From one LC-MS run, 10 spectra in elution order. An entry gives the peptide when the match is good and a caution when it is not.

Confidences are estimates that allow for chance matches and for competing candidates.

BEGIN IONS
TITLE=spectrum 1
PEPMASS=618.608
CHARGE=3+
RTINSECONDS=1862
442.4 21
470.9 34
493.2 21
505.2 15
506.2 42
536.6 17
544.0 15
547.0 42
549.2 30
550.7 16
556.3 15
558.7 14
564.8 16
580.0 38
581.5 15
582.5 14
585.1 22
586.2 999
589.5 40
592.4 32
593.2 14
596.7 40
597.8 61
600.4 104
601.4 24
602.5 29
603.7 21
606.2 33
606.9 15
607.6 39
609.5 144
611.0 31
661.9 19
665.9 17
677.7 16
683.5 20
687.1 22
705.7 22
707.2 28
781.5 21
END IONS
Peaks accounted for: nothing assigned
Proposed sequence: none found
Measured neutral mass: 1852.802 Da

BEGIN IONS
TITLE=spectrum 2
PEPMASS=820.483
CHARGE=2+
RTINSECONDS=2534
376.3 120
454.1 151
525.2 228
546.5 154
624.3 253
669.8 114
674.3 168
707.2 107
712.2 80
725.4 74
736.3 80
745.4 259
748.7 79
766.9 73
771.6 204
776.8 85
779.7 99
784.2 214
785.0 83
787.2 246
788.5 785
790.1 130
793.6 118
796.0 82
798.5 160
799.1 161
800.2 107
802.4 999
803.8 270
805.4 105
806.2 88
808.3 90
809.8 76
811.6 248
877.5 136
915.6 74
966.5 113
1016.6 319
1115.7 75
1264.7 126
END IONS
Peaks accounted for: nothing assigned
Proposed sequence: not identified
Measured neutral mass: 1638.951 Da

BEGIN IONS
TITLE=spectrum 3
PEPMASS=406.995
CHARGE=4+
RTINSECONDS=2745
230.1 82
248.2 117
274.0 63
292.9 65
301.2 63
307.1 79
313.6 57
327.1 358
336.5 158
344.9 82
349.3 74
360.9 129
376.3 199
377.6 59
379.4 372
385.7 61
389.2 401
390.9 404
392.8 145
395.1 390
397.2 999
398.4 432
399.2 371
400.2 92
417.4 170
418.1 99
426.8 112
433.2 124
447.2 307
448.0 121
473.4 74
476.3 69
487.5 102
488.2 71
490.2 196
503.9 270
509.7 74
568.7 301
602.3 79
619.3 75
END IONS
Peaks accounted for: y1 +K(+229.16) 376.3, y2 +G 433.2, a1 349.3, y3 or b2 490.2, y8++ or b7++ 568.7
Proposed sequence: (+229.16)-M(+15.99)LPK(+42.01)HLQGGK(+229.16)
Confidence: toss-up, 60%
Measured neutral mass: 1623.951 Da

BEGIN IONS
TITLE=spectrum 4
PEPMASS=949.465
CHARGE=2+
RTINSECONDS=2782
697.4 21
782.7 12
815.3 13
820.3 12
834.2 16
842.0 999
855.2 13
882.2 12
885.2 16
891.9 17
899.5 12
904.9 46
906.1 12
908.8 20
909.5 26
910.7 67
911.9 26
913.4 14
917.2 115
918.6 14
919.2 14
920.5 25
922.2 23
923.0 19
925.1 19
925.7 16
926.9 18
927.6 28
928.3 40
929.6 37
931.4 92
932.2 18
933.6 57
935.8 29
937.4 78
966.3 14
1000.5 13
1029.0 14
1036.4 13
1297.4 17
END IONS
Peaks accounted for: nothing assigned
Proposed sequence: unidentified
Measured neutral mass: 1896.915 Da

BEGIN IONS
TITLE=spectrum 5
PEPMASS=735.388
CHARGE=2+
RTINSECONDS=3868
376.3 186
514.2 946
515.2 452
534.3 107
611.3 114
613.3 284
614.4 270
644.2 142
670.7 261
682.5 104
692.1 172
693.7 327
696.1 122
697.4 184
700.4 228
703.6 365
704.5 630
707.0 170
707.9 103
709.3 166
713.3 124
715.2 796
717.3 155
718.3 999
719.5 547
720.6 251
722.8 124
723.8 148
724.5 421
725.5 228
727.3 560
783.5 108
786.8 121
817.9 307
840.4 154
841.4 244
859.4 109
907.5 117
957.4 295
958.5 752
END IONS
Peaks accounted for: nothing assigned
Proposed sequence: no peptide assigned
Measured neutral mass: 1468.761 Da

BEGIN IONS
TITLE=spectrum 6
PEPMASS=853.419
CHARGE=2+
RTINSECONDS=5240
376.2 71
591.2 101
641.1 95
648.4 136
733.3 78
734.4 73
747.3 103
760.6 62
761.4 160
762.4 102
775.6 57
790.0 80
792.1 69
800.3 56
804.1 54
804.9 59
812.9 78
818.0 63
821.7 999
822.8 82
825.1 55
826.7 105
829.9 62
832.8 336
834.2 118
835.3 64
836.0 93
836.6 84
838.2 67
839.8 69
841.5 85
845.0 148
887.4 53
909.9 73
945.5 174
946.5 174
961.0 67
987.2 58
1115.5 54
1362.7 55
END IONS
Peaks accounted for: nothing assigned
Proposed sequence: no reliable match
Measured neutral mass: 1704.823 Da

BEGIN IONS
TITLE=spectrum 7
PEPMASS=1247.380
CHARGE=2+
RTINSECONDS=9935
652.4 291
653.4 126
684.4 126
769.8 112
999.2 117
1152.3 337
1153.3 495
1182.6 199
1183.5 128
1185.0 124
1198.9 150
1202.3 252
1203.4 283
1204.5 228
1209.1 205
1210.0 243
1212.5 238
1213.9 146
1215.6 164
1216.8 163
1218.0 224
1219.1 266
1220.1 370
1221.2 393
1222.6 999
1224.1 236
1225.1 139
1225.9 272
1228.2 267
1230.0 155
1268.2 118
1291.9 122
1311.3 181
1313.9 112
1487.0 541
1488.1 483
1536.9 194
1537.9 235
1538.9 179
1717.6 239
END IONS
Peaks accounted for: nothing assigned
Proposed sequence: not identified
Measured neutral mass: 2492.745 Da

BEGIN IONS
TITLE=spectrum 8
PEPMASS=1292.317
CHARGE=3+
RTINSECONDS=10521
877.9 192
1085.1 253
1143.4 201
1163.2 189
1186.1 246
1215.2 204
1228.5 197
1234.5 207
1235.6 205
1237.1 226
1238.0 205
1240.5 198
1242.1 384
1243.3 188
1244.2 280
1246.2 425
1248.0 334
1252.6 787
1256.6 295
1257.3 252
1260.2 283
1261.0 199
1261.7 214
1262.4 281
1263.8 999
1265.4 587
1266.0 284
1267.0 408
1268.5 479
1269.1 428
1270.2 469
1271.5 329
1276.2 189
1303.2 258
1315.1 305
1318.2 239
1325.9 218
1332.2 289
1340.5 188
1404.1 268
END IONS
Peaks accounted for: nothing assigned
Proposed sequence: unknown
Measured neutral mass: 3873.929 Da

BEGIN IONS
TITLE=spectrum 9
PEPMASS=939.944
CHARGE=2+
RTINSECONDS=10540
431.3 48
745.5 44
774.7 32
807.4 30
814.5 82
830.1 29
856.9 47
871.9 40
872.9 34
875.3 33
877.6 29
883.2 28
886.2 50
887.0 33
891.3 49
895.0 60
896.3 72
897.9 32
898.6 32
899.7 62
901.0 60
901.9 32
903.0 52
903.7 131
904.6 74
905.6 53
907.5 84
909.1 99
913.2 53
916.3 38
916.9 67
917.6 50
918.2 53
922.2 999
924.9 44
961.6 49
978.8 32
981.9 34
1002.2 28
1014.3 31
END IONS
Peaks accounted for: nothing assigned
Proposed sequence: not identified
Measured neutral mass: 1877.873 Da

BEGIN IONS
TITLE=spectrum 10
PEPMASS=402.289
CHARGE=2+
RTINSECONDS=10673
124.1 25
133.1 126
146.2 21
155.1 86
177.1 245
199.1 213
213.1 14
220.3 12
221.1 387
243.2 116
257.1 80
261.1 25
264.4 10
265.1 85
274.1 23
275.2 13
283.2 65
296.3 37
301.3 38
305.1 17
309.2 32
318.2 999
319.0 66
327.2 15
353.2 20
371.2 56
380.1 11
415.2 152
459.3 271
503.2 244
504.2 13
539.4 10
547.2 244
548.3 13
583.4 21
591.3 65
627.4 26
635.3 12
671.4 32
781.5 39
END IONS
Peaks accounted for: nothing assigned
Proposed sequence: unidentified
Measured neutral mass: 802.563 Da

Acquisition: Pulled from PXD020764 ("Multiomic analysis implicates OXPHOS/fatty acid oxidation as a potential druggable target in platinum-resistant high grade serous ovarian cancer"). The sample is from Homo sapiens. Recorded for this sample: material: cells; health: high grade serous ovarian cancer; extract: acetyl-lysine peptide enrichment (acetylome); multiplexed conditions: cell line pairs (platinum-sensitive and resistant), carboplatin 8 h, 24 h or vehicle, plus bridge channel. Digest: trypsin. Instrument and fragmentation method: Orbitrap Fusion, CID. Fragment tolerance: 0.5 m/z.